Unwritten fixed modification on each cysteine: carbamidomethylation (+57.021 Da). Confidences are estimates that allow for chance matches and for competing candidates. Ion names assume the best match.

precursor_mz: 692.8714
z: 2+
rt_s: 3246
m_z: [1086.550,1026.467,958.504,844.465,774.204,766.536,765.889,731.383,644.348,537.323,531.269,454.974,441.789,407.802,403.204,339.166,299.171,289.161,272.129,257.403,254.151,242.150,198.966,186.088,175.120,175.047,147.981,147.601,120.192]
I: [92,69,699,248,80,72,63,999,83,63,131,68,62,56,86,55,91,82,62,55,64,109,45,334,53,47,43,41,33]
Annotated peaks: 175.120 = y1 +R, 289.161 = y2 +N, 403.204 = y3 +N, 531.269 = y4 +Q, 644.348 = y5 +L, 731.383 = y6 +S, 844.465 = y7 +I, 958.504 = y8 +N, 1086.550 = y9 +Q, 186.088 = b2 +AN, 299.171 = b3 +L, 242.150 = int. LQ
Proposed peptide: ANLQNISLQNNR, 0.99
Modified residues: none; Monoisotopic mass: 1383.7219 Da; Precursor mass error: +4.6 ppm; Explained intensity: 76%; Precursor neutral mass: 1383.728 Da; Order taken from the database: A1-N2

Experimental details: Source organism: Homo sapiens. How were the ions fragmented? By HCD.